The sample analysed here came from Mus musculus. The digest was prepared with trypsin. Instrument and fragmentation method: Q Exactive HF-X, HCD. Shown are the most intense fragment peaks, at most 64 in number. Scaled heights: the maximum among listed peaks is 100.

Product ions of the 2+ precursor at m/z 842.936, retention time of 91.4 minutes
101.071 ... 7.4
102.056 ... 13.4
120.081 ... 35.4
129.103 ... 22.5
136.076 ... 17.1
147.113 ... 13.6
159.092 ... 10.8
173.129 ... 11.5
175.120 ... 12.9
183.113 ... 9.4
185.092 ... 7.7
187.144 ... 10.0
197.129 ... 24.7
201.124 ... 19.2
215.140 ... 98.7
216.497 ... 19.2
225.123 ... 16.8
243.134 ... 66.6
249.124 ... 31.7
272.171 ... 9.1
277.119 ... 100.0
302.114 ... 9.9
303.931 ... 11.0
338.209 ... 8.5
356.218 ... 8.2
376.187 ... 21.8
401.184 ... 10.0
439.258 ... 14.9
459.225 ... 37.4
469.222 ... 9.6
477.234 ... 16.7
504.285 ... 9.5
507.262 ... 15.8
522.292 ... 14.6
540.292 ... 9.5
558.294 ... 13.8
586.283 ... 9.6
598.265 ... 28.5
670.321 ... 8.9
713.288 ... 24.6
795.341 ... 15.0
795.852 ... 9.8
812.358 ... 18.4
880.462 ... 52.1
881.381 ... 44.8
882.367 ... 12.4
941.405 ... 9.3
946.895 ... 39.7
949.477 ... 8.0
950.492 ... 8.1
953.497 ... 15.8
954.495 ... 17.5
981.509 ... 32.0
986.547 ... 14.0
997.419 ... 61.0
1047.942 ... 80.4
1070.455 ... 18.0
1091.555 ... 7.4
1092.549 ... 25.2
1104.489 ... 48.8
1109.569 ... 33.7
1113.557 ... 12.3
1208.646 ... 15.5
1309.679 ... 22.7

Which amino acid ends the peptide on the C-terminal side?
Lysine, written K.

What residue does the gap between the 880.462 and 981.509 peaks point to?
Observed 101.047, residue mass 101.048, matched to threonine (T).

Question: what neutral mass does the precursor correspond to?
Computed: 1683.857 Da. Method: (m/z − 1.00728) × 2.

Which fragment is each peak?
y1 = 147.113, y4 = 507.262, y5 = 670.321, y7 = 880.462, y8 = 981.509, y9 = 1109.569, y10 = 1208.646, y11 = 1309.679, b2 = 277.119, b3 = 376.187, b4 = 477.234, y1-H2O = 129.103, y9-H2O = 1091.555, y9-NH3 = 1092.549, b4-H2O = 459.225, b5-H2O = 558.294, a2 = 249.124, Imm-Q = 101.071, Imm-E = 102.056, Imm-F = 120.081, Imm-Y = 136.076

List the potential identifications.
FEVTVQTPLYC(cam)SLK
Probability correct: 99%

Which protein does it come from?
CD109 antigen (Cd109, Q8R422), residues 228 to 241.

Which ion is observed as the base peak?
Peak at m/z 277.119, assigned b2: the first 2 residues (FE), charge 1+.

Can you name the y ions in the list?
y1, y4, y5, y7, y8, y9, y10 and y11.

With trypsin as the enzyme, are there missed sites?
Missed sites: 0.